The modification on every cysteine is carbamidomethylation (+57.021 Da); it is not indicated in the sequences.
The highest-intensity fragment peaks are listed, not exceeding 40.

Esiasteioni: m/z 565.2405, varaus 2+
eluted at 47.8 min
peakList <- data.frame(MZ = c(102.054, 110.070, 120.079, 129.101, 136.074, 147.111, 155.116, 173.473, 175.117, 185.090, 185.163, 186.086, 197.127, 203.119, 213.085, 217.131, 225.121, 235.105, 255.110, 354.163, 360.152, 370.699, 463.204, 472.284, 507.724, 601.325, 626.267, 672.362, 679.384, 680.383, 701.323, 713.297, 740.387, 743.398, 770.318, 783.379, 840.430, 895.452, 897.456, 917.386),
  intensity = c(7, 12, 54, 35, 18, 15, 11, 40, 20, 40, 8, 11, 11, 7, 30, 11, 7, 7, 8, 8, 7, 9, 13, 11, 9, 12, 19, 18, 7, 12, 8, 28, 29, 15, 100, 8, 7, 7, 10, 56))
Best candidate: DPFGSYCQR
Reliability: 0.99
Modifications: only the fixed ones
Intensity explained: 53%
Bonds covered: 7 of 8
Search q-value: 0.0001
Organism: Labeo rohita
Precursor neutral mass: 1128.466 Da
Residues whose order the peaks leave open: C7-Q8
Peak identities: 120.08 [immonium F]; 136.07 [immonium Y]; 175.12 [y1]; 185.09 [a2]; 213.09 [b2]; 360.15 [b3]; 463.20 [y3]; 507.72 [y8²⁺]; 626.27 [y4]; 713.30 [y5]; 770.32 [y6]; 917.39 [y7]

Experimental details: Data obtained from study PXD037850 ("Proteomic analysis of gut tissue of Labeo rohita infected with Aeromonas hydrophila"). Source species: Labeo rohita. The sample: material: intestine tissue; treatment: vehicle (PBS injection); time: 48 hours post infection. The digest was prepared with trypsin. Instrument: Orbitrap Fusion; fragmentation: HCD.